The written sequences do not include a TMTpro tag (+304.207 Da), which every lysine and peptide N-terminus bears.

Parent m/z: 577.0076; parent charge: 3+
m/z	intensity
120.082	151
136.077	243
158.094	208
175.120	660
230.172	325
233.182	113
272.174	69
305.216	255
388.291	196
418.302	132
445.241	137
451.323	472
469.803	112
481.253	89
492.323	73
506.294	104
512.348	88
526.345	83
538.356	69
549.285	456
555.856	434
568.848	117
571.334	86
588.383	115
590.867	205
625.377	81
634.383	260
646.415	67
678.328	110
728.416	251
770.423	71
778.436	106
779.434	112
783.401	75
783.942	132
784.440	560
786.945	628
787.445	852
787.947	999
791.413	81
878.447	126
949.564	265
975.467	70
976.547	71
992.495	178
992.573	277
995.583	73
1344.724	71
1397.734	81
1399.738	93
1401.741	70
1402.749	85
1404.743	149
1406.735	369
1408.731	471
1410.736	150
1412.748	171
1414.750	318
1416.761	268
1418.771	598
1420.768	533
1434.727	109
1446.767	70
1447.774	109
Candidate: KNSLESMGVR (0.99)
Formula: C61[13C]14H131N17[15N]4O22S | Calculated monoisotopic mass: 1727.9849 Da | Precursor error: +9.3 ppm | Matched intensity: 23% | Bonds covered: 8 of 9 | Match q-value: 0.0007 | From protein: Proteasome adapter and scaffold protein ECM29 (Ecpas, Q6PDI5) | Protein positions: 1659-1668 | Protein's organism: Mus musculus | Neutral mass: 1728.001 Da | Order taken from the database: M7-G8
Annotated peaks:
158.094	y1-NH3
175.120	y1
305.216	cleaved tag
469.803	b3^2
526.345	b4^2
549.285	y5
571.334	precursor-NH3^3
590.867	b5^2
625.377	b6-H2O^2
634.383	b6^2
678.328	y6
728.416	b8^2
791.413	y7
878.447	y8
975.467	y9-NH3
992.495	y9

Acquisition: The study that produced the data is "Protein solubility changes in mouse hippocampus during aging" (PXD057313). Sample origin: Mus musculus. Hippocampal tissue fractions run on short gels, in-gel trypsin digestion, TMT18-plex labelling, pooled, basic pH RP fractionation, nano C18 90 min gradient LC-MS/MS on Orbitrap Exploris 480, data-dependent HCD. Sample conditions: run type: fraction series; material: hippocampus; fraction: 8. Peptides were generated by digestion with trypsin. How were the spectra acquired? On Orbitrap Exploris 480, using HCD.